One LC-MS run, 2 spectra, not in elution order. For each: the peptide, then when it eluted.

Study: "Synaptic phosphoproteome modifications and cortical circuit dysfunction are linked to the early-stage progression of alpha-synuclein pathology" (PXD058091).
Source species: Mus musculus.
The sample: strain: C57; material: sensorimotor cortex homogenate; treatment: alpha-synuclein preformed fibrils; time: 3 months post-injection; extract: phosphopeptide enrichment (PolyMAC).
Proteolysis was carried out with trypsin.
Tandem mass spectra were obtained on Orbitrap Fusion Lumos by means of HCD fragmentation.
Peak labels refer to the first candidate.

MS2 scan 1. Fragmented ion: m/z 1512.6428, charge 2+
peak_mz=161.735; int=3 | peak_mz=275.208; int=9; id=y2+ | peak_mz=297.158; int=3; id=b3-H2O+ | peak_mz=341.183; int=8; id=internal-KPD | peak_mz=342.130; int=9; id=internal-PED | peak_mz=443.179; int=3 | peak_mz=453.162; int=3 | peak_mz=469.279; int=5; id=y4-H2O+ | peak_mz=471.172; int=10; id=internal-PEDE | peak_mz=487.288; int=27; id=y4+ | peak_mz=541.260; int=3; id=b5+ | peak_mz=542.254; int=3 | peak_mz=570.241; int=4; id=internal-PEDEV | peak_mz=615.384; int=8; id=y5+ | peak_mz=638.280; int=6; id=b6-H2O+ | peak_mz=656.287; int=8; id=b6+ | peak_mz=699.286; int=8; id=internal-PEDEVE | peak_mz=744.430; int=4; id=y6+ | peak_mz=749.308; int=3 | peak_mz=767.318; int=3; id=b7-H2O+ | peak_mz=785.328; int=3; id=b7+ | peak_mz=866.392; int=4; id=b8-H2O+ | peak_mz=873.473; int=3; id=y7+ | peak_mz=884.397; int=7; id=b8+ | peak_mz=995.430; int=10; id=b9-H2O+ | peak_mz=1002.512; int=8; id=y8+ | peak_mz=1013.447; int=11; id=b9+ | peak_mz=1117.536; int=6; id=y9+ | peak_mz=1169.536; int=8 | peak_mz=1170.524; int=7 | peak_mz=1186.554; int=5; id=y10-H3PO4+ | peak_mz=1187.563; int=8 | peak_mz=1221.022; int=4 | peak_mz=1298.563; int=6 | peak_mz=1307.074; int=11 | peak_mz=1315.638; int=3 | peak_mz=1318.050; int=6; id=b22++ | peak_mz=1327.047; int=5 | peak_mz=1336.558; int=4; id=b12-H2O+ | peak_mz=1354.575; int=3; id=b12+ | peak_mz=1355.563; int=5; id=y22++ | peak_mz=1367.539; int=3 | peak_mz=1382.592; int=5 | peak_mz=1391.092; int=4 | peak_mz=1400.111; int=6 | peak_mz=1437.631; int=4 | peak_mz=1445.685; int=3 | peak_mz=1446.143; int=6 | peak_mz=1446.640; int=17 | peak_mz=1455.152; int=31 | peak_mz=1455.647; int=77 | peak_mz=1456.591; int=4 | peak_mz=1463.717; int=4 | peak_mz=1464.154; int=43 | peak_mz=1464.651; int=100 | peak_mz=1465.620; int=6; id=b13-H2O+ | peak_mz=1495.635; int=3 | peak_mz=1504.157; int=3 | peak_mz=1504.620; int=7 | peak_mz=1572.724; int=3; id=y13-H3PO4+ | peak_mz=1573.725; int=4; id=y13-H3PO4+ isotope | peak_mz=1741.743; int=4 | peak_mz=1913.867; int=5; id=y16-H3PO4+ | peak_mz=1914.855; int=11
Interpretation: EGKPEDEVEPEDEEKS[Phospho]DEEEKPDKK
Estimated probability: 99%
Recorded at 13.7 min

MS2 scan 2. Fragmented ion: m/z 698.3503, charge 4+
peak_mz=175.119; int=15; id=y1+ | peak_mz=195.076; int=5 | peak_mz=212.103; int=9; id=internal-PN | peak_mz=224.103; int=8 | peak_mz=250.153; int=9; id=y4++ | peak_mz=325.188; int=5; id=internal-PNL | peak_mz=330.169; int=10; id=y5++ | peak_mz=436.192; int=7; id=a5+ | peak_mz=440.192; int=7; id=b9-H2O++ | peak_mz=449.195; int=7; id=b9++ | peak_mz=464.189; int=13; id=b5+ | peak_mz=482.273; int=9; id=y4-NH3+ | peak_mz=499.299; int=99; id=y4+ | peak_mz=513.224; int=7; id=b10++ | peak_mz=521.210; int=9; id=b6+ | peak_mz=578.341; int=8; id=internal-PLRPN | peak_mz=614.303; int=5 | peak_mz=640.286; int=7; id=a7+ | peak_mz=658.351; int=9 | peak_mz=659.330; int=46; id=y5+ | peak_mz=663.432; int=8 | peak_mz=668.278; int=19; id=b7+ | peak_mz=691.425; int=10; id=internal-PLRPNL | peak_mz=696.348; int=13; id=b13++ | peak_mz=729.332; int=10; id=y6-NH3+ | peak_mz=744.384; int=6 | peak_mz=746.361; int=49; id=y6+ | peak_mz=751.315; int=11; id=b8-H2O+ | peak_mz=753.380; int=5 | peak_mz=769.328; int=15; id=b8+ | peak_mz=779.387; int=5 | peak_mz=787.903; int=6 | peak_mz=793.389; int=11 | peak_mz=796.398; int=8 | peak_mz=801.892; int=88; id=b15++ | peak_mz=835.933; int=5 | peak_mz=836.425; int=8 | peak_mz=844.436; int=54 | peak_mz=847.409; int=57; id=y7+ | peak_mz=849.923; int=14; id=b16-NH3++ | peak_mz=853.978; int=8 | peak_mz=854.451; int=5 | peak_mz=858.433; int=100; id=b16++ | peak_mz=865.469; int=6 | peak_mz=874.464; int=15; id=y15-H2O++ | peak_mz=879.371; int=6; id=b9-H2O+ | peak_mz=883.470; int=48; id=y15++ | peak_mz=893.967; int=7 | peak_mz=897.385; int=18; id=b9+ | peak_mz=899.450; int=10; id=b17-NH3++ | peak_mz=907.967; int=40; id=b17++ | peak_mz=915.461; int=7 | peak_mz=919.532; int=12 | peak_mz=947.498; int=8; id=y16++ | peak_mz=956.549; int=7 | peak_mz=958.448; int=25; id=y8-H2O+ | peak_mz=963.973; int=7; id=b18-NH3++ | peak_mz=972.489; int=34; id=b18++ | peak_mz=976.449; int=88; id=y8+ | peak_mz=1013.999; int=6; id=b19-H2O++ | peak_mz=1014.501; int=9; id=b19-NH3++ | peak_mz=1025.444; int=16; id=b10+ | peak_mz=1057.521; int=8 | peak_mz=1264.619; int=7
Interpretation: DGGPHGFTQQPLRPNLVETSC[Carbamidomethyl]PNIR
Estimated probability: 99%
Recorded at 55.6 min